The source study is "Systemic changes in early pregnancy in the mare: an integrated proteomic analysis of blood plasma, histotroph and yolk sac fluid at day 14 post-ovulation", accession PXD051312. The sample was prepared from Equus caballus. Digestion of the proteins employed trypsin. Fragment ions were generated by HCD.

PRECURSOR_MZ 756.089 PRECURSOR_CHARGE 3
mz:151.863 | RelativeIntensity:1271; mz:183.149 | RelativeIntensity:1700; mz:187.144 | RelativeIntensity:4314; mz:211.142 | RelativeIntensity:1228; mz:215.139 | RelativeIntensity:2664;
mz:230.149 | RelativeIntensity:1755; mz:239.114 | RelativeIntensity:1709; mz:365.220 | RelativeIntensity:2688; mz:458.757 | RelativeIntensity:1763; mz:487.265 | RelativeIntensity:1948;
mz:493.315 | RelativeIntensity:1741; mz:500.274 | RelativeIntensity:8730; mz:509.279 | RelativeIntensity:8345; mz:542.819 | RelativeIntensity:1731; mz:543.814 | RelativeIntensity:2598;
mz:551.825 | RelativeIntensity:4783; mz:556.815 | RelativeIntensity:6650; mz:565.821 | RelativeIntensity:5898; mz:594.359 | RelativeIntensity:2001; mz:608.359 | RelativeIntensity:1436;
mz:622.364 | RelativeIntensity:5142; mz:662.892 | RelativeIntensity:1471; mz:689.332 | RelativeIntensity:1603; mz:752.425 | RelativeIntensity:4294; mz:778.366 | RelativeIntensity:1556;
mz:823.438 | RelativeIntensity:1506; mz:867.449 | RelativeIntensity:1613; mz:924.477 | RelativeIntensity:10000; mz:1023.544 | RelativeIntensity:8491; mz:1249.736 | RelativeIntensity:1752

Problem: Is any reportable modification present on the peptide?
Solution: None to report.

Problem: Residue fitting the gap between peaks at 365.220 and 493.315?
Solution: The difference is 128.095, which corresponds to lysine (K), residue mass 128.095.

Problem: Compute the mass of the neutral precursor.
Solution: Mass (neutral) 2265.245 Da, computed as (m/z − 1.00728) × 3.

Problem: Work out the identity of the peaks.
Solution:
| m/z | ion |
|---|---|
| 365.220 | y3 |
| 493.315 | y4 |
| 594.359 | y5 |
| 752.425 | y7 |
| 867.449 | y8 |
| 924.477 | y9 |
| 1023.544 | y10 |
| 1249.736 | y12 |
| 458.757 | b8^2 |
| 509.279 | b9^2 |
| 565.821 | b10^2 |
| 622.364 | b11^2 |
| 211.142 | b2-NH3 |
| 500.274 | b9-H2O^2 |
| 556.815 | b10-H2O^2 |
| 662.892 | b12-H2O^2 |
| 187.144 | TL-CO internal |
| 215.139 | TL internal |
| 230.149 | TK internal |
| 239.114 | HT internal |

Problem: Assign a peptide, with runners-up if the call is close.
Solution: KVLEHTAHTLLVGDSATKFAK
Probability correct: 99%

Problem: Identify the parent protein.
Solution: N(4)-(Beta-N-acetylglucosaminyl)-L-asparaginase (AGA, A0A5F5PLI4), residues 117 to 137.

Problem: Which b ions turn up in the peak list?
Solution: b8, b9, b10 and b11.